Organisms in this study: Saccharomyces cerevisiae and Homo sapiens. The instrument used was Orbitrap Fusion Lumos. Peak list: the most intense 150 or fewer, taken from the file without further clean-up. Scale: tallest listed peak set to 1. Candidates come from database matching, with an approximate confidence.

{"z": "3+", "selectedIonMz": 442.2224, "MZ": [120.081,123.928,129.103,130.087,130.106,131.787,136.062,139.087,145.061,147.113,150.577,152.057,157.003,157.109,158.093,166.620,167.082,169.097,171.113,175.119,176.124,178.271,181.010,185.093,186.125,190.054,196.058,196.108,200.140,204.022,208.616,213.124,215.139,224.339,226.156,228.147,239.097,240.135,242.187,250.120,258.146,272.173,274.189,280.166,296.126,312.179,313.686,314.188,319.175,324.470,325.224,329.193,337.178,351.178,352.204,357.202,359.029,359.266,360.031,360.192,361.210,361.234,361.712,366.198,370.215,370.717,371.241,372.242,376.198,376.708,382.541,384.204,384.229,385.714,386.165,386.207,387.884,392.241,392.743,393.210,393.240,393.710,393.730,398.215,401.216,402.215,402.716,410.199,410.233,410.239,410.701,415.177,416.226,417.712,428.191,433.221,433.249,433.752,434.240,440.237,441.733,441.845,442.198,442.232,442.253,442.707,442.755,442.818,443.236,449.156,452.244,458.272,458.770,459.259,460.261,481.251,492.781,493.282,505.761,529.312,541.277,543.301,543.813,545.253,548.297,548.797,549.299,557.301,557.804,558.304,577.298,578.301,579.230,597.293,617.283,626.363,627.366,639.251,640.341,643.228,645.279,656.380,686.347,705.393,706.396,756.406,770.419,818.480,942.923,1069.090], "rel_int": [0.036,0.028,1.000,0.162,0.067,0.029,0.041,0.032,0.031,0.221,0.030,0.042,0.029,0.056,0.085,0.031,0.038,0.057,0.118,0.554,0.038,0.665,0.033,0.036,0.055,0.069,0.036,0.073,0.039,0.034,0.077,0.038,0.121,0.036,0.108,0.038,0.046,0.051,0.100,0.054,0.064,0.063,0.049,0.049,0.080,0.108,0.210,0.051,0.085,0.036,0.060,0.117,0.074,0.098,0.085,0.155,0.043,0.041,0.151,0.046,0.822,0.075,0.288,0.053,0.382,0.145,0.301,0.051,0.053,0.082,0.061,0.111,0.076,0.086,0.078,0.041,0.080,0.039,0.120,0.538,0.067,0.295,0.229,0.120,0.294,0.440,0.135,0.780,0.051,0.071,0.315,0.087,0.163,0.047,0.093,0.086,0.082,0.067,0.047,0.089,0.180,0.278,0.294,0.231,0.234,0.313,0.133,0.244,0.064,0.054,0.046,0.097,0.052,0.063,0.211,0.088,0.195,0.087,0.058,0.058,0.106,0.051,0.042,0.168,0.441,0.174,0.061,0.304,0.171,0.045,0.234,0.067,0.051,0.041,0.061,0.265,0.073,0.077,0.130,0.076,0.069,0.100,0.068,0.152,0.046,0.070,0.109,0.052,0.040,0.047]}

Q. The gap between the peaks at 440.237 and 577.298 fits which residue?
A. Subtraction gives 137.061, which matches the residue mass of histidine (H) (137.059).

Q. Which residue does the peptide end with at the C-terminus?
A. R = arginine.

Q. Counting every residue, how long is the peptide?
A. Residue count: 10.

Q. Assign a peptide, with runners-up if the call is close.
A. IES(ph)PLKHQHR
ID confidence: almost certain, 99%

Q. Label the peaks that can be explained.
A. y1-H2O+ = 157.109 | y1-NH3+ = 158.093 | y1+ = 175.119 | y1+ isotope = 176.124 | a2+ = 215.139 | y2+ = 312.179 | y3+ = 440.237 | y7++ = 458.272 | y7++ isotope = 458.770 | y8-H3PO4++ = 492.781 | y8-H3PO4++ isotope = 493.282 | y9-H3PO4++ = 557.301 | y9-H3PO4++ isotope = 557.804 | y9-H3PO4++ 2nd isotope = 558.304 | y4+ = 577.298 | y4+ isotope = 578.301 | y5+ = 705.393 | y5+ isotope = 706.396 | y6+ = 818.480

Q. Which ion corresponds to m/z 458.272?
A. The identity of the m/z 458.272 peak is y7++: the last 7 residues (PLKHQHR), charge 2+.